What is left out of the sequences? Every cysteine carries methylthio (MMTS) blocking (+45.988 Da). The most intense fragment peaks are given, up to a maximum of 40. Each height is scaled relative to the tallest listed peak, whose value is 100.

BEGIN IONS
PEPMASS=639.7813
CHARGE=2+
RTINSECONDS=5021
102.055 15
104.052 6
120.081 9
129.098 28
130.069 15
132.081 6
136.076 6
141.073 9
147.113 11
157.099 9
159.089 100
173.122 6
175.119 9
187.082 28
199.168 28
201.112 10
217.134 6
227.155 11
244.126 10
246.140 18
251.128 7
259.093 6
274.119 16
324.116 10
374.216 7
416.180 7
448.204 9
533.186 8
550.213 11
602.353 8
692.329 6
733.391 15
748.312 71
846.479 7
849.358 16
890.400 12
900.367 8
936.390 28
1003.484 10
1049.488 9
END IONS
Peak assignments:
102.055 → E immonium
157.099 → b2
159.089 → W immonium
175.119 → y1
274.119 → WS internal
324.116 → y2
416.180 → y7-18(2+)
533.186 → y4-17
550.213 → y4
748.312 → y6
849.358 → y7
936.390 → y8
Call: GVWSTPTPECR
Match confidence: 99%
Mods: only the fixed ones; Elemental formula: C54H83N15O17S2; Calculated mass: 1277.5533 Da; Intensity explained: 49%; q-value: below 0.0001; Order not shown by the fragments: G1-V2, P6-T7, P8-E9

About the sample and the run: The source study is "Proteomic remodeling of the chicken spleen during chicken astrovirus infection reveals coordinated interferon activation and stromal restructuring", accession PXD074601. Sampled organism(s): Gallus gallus. Conditions of this sample: strain: specific-pathogen-free White Leghorn; material: spleen; time: 4 days post-infection. The digest was prepared with trypsin. Spectra were acquired on Q Exactive.